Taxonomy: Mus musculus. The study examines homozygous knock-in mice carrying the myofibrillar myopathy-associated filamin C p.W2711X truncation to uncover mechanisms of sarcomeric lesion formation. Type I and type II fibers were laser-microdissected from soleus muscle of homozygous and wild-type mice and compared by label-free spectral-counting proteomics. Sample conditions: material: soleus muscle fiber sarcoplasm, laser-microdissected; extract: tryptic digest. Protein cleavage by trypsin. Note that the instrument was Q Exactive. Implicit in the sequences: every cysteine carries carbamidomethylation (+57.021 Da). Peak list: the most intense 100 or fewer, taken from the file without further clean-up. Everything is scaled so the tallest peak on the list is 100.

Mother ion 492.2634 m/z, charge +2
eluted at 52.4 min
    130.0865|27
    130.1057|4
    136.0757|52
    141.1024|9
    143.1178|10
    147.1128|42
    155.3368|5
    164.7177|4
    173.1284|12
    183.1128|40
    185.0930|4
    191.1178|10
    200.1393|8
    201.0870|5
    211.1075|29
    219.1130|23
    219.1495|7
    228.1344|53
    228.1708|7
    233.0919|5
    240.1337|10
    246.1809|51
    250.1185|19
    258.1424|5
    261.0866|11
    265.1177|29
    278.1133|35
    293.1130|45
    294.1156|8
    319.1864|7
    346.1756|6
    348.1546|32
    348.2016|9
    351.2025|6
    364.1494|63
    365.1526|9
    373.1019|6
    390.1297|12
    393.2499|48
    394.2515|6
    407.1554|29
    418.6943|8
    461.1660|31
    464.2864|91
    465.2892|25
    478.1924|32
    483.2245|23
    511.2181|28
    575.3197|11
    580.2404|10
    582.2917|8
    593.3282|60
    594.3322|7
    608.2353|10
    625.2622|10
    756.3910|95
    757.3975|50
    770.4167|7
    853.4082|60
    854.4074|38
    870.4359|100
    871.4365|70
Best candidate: INYEAFVK [very high]
Chemical formula: C47H70N10O13 | Error: -0.1 ppm | Matched intensity: 82% | Bonds covered: 7 of 7 | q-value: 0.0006 | Precursor neutral mass: 982.512 Da | Termini: one end was not made by the enzyme
What each peak is: 130.0865 (y1-17), 136.0757 (imm(Y)), 147.1128 (y1), 191.1178 (int(AF-28)), 200.1393 (a2), 201.0870 (int(EA)), 211.1075 (b2-17), 219.1130 (int(AF)), 228.1344 (b2), 228.1708 (y2-18), 246.1809 (y2), 250.1185 (int(NY-28)), 265.1177 (int(YE-28)), 278.1133 (int(NY)), 293.1130 (int(YE)), 294.1156 (int(YE) M+1), 348.1546 (int(EAF)), 364.1494 (int(YEA)), 365.1526 (int(YEA) M+1), 393.2499 (y3), 394.2515 (y3 M+1), 407.1554 (int(NYE)), 464.2864 (y4), 465.2892 (y4 M+1), 478.1924 (int(NYEA)), 511.2181 (int(YEAF)), 575.3197 (y5-18), 593.3282 (y5), 594.3322 (y5 M+1), 756.3910 (y6), 757.3975 (y6 M+1), 853.4082 (y7-17), 854.4074 (y7-17 M+1), 870.4359 (y7), 871.4365 (y7 M+1)